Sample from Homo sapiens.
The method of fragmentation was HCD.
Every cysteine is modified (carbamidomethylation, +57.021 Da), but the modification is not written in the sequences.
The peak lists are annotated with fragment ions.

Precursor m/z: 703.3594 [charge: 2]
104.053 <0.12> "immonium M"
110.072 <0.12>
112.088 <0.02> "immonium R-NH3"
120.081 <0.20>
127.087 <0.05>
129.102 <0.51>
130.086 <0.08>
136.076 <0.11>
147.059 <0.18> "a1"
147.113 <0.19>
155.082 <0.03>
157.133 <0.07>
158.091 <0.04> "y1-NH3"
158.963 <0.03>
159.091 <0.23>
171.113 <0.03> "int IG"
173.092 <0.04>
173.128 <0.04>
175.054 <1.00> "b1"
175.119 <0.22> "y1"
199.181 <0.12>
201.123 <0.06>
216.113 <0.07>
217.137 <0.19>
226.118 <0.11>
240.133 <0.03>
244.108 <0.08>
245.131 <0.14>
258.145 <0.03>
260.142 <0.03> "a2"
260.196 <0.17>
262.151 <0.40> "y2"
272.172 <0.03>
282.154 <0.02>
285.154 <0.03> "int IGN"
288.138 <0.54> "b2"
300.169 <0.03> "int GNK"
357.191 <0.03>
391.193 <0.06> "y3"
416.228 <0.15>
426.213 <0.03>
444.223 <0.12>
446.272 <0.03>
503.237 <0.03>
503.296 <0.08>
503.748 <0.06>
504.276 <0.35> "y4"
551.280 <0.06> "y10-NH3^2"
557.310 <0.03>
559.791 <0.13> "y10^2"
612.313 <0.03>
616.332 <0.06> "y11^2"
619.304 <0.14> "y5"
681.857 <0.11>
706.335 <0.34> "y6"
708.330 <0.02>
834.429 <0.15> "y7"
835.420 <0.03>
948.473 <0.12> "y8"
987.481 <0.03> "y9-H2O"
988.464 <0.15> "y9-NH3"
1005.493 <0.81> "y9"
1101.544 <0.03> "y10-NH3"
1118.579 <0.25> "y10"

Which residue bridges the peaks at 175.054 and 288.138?
The spacing of 113.084 matches leucine or isoleucine (L/I), whose residue mass is 113.084.

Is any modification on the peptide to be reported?
Yes, it is modified: carbamylation on the N-terminus.

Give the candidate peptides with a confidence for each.
(+43.01)-MLIGNKSDLESR
Confidence: 99%

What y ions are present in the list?
y1, y2, y3, y4, y5, y6, y7, y8, y9, y10 and y11.

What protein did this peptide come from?
Ras-related protein Rab-2A (RAB2A, P61019), residues 115 to 126 (shared; other genes: 1).

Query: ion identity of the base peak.
That peak, m/z 175.054, is b1: the first residue (M), charge 1+.